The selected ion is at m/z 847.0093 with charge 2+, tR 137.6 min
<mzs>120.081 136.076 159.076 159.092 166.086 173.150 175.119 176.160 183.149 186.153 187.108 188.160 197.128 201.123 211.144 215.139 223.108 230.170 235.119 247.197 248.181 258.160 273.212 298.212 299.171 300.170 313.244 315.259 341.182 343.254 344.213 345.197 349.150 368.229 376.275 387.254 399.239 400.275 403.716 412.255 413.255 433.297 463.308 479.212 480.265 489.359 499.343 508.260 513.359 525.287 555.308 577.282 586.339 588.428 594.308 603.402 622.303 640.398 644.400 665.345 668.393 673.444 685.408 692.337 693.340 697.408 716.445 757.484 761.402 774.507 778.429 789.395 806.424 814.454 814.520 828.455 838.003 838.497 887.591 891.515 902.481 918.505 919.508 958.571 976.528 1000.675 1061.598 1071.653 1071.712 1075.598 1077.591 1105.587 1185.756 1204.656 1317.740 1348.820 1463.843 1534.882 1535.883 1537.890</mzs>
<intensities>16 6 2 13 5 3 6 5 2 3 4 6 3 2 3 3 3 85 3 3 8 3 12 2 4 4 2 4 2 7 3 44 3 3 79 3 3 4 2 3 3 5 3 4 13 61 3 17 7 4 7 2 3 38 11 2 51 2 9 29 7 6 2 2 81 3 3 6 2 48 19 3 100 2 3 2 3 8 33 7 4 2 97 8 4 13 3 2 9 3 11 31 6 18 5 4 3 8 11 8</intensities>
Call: [TMT6plex]-DYNALLWVLK[TMT6plex]
How sure: 99%
PTMs: a TMT 6/10/11-plex tag on the N-terminus and a TMT 6/10/11-plex tag on K10
Formula: C76[13C]8H131N15[15N]2O19
Explained intensity: 79%
Cleavages seen: 9 of 9
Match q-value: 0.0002
Protein match: Putative rRNA methyltransferase (dSpb1, Q9VXK5)
Residues: 163-172
Taxon: Drosophila melanogaster
Marked peaks: 136.076: immonium Y, 159.092: immonium W, 230.170: tag ion, 298.212: int ALL, 299.171: int NAL, 300.170: int LW, 345.197: b1, 349.150: int YNA, 376.275: y1, 399.239: int LWV, 412.255: int NALL, 413.255: int LLW, 480.265: a2, 489.359: y2, 508.260: b2, 588.428: y3, 594.308: a3, 622.303: b3, 665.345: a4, 693.340: b4, 757.484: y4-17, 774.507: y4, 778.429: a5, 789.395: b5-17, 806.424: b5, 838.003: parent-18(2+), 838.497: parent-17(2+), 887.591: y5, 891.515: a6, 902.481: b6-17, 919.508: b6, 1000.675: y6, 1071.712: y7, 1077.591: a7, 1105.587: b7, 1185.756: y8, 1204.656: b8, 1317.740: b9, 1348.820: y9

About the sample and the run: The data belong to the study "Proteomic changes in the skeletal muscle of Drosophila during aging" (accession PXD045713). The sample was sourced from Drosophila melanogaster. Thoraces (50 per sample) homogenised in 8 M urea, LysC/trypsin digestion, TMT 10-plex labelling, pooled, basic pH reverse-phase fractionation, acidic pH C18 nanoLC-MS/MS on Orbitrap Fusion, data-dependent HCD. Sample details: run type: fraction series; strain: w1118; material: thorax (skeletal muscle), male; mixed conditions: age 1 week and 8 weeks; fraction: 13. The protease here was trypsin. Fragmentation: HCD; instrument: Orbitrap Fusion.